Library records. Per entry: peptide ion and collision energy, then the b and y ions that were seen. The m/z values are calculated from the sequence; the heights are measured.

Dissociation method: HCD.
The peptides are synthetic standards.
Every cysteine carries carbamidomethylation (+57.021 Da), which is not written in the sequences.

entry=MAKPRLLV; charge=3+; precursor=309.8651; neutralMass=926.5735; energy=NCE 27
mz | rel_int | annotation
----- | ----- | -----
597.408 | 100 | y5
118.086 | 21 | y1
292.671 | 11 | b5^2+
349.213 | 8 | b6^2+
405.755 | 5 | b7^2+
398.774 | 4 | y7^2+
203.085 | 4 | b2
697.418 | 4 | b6
363.255 | 4 | y6^2+
299.208 | 3 | y5^2+
584.334 | 2 | b5
231.170 | 2 | y2
500.355 | 2 | y4
725.503 | 1 | y6

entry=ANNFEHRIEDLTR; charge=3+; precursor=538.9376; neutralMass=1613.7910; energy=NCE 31
mz | rel_int | annotation
----- | ----- | -----
715.363 | 100 | y11^2+
520.286 | 66 | y8^2+
658.341 | 63 | y10^2+
584.807 | 49 | y9^2+
389.251 | 29 | y3
186.087 | 28 | b2
772.384 | 20 | y12^2+
451.756 | 16 | y7^2+
175.119 | 16 | y1
720.847 | 11 | b12^2+
300.130 | 9 | b3
746.404 | 8 | y6
633.320 | 8 | y5
613.781 | 5 | b10^2+
435.204 | 2 | b7^2+
276.167 | 2 | y2

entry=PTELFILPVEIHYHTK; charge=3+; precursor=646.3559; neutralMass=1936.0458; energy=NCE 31
mz | rel_int | annotation
----- | ----- | -----
562.298 | 100 | y9^2+
1123.589 | 73 | y9
701.387 | 50 | b6
618.840 | 46 | y10^2+
588.303 | 42 | b5
328.150 | 40 | b3
199.108 | 35 | b2
441.234 | 34 | b4
685.342 | 29 | y5
927.468 | 29 | y7
814.471 | 29 | b7
748.917 | 26 | y12^2+
147.113 | 26 | y1
548.283 | 23 | y4
798.426 | 22 | y6
920.504 | 19 | y15^2+
513.772 | 18 | y8^2+
869.980 | 17 | y14^2+
1236.674 | 15 | y10
675.382 | 15 | y11^2+
1026.537 | 12 | y8
248.160 | 12 | y2
385.219 | 10 | y3
399.716 | 8 | y6^2+